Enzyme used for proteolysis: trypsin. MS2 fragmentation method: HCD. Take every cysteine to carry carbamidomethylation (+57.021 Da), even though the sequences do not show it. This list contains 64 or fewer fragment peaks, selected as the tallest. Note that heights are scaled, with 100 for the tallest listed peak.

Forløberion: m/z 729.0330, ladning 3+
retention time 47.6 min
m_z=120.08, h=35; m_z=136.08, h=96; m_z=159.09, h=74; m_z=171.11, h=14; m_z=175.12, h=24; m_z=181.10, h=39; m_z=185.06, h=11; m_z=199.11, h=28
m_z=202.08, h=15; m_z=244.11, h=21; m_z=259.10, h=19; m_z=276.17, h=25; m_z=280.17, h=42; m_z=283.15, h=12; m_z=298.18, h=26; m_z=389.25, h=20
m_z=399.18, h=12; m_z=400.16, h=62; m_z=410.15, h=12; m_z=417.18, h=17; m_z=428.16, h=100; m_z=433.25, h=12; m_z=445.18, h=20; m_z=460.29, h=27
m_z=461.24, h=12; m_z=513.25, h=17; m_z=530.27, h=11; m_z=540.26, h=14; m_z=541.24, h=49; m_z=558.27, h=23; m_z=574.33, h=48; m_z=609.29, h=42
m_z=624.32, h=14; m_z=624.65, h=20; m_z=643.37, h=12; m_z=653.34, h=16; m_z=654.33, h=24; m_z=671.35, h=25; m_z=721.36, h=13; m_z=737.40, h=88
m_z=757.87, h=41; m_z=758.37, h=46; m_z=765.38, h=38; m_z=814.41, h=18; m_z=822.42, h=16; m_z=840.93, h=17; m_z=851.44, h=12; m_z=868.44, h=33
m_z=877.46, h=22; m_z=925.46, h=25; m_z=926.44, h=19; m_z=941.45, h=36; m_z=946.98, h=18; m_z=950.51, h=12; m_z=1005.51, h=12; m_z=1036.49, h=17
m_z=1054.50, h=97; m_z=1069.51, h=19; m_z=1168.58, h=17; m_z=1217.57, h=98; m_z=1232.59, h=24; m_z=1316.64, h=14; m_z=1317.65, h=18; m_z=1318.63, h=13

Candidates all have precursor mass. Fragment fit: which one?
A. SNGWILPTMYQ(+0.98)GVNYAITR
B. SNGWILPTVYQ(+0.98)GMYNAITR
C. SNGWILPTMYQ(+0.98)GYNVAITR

Answer B: SNGWILPTVYQ(+0.98)GMYNAITR. Matched b and y ion counts: 13 for A, 20 for B and 12 for C.

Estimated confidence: high
Peak assignments: [(428.16, "b4-NH3"), (1217.57, "y10"), (1054.50, "y9"), (136.08, "imm Y"), (737.40, "y6"), (159.09, "imm W"), (541.24, "b5-NH3"), (574.33, "y5"), (758.37, "y13^2 isotope"), (280.17, "int(PTV-H2O)"), (609.29, "y10^2"), (757.87, "y13^2"), (181.10, "int(PT-H2O)"), (868.44, "y7"), (199.11, "int(PT)"), (460.29, "y4"), (298.18, "int(PTV)"), (671.35, "b6"), (925.46, "y8"), (276.17, "y2"), (654.33, "b6-NH3"), (175.12, "y1"), (558.27, "b5"), (244.11, "int(GW)"), (389.25, "y3"), (445.18, "b4"), (259.10, "b3"), (1317.65, "b12"), (814.41, "y14^2"), (1036.49, "y9-H2O"), (653.34, "b6-H2O"), (202.08, "b2"), (540.26, "b5-H2O"), (1316.64, "y11"), (171.11, "int(PT-CO)"), (851.44, "b8-H2O"), (950.51, "b9-H2O"), (461.24, "int(PTVY)"), (530.27, "a5"), (185.06, "b2-NH3")]